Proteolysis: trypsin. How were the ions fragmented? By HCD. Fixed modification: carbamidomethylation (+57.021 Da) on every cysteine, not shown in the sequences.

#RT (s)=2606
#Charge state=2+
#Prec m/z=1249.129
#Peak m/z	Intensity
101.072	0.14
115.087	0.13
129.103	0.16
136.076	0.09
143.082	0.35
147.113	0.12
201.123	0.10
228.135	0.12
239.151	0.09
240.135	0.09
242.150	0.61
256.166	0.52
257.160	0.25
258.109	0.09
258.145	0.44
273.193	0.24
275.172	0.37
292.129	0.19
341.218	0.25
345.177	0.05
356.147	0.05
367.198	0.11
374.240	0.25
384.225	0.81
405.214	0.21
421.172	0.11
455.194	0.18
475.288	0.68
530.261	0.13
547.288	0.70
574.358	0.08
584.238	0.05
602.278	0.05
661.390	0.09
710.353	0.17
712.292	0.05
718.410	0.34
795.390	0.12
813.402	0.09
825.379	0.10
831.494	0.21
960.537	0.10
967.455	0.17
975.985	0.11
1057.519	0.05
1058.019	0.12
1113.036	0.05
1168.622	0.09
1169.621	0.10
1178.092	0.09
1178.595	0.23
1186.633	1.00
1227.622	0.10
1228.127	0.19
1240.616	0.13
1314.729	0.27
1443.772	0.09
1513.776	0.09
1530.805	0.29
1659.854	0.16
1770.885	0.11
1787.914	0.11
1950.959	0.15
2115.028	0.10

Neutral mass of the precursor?
2496.243 Da, which is the difference m/z − 1.00728 multiplied by 2.

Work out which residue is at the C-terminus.
Lysine, i.e. K.

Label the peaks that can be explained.
1186.633: y11 | 384.225: b3 | 547.288: b4 | 475.288: y4 | 242.150: int(LQ) | 256.166: b2 | 258.145: y2-NH3 | 275.172: y2 | 143.082: b1 | 718.410: y7 | 1530.805: y14 | 1314.729: y12 | 374.240: y3 | 257.160: y2-H2O | 1178.595: y20++ isotope | 405.214: int(LQY) | 831.494: y8 | 292.129: int(QY) | 455.194: int(QYY) | 710.353: b5 | 967.455: b7 | 1659.854: y15 | 129.103: y1-H2O | 1950.959: y17 | 101.072: imm(Q) | 1240.616: precursor-NH3++ | 115.087: a1 | 530.261: b4-NH3 | 1058.019: y18++ isotope | 228.135: int(VQ) | 147.113: y1 | 1770.885: y16-NH3 | 421.172: int(YQE) | 1787.914: y16 | 975.985: y17++ | 367.198: b3-NH3 | 960.537: y9 | 201.123: int(VT) | 1169.621: y11-H2O isotope | 825.379: b13-NH3++ | 1513.776: y14-NH3 | 1443.772: y13 | 1168.622: y11-H2O | 258.109: int(QE) | 661.390: y6 | 1178.092: y20++ | 136.076: imm(Y) | 574.358: y5 | 1113.036: y19-NH3++ | 356.147: int(PEE) | 584.238: int(YYQE) | 345.177: int(SEK) | 1057.519: y18++

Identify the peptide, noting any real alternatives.
[Carbamyl]-VLQYYQESEKPEELGSVTVQK
ID confidence: probable, 90%

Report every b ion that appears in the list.
b1, b2, b3, b4, b5 and b7.

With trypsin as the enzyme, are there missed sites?
No missed sites.

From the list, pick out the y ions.
y1, y2, y3, y4, y5, y6, y7, y8, y9, y11, y12, y13, y14, y15, y16, y17, y18 and y20.